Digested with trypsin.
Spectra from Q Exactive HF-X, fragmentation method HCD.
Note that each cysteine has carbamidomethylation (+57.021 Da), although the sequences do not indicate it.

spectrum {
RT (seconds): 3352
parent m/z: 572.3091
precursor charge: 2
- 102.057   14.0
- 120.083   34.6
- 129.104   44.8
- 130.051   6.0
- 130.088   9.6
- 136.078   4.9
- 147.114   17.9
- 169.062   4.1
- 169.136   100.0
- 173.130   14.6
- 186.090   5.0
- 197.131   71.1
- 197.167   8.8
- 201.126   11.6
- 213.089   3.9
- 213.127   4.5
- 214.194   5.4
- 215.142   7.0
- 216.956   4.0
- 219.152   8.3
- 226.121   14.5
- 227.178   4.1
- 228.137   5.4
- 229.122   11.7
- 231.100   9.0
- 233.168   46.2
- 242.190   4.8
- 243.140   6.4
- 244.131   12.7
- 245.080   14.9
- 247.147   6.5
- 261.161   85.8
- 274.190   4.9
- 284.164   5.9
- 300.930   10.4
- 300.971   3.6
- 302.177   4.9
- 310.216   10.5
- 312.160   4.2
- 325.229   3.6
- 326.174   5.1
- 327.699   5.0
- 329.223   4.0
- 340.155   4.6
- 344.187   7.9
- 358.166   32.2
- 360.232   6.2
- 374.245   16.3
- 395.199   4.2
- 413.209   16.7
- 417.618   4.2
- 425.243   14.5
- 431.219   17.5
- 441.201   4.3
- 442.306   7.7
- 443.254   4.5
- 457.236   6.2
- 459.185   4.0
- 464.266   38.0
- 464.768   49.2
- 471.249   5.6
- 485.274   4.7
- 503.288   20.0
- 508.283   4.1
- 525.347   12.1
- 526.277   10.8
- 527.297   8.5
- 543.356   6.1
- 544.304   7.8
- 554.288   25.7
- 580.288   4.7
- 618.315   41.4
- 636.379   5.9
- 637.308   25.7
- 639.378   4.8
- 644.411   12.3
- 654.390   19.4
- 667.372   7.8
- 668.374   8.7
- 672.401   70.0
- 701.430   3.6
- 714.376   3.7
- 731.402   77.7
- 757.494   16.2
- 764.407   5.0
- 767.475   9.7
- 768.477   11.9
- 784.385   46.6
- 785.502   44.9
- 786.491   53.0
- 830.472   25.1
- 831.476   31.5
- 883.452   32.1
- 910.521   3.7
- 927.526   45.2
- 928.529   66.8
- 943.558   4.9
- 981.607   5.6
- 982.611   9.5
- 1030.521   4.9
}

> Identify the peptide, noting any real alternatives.
LFVFGSNFGR
Confidence: 98%
Next best: -

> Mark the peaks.
261.161 is b2; 784.385 is y7; 233.168 is a2; 120.083 is F immonium; 883.452 is y8; 637.308 is y6; 360.232 is b3; 1030.521 is y9; 580.288 is y5

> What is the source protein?
ABC transporter substrate-binding protein (RAK27_10625, A0AAW9JRJ4, Carnobacterium maltaromaticum), residues 200 to 209.

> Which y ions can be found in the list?
y5, y6, y7, y8 and y9.

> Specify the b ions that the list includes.
b2 and b3.

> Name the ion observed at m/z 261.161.
The peak at m/z 261.161 is assigned to b2, which represents the first 2 residues (LF), charge 1+.